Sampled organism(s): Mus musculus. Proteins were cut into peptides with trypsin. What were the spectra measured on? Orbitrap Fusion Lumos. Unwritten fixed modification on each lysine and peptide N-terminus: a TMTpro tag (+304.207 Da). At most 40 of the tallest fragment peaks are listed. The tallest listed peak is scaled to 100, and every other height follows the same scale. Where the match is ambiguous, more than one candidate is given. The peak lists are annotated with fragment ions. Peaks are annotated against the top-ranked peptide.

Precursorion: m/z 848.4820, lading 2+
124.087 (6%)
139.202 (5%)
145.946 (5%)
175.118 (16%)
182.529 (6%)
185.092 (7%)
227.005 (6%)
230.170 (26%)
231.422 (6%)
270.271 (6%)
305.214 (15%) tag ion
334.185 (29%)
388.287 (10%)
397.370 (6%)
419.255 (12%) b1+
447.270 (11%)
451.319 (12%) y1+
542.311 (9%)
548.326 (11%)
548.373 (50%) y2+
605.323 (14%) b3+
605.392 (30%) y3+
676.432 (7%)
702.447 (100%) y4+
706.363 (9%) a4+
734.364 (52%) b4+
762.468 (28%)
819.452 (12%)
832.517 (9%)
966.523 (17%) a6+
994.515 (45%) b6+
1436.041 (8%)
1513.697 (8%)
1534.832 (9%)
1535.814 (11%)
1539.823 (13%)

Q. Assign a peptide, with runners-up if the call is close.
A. NGEEIFPGPK
Conf.: very high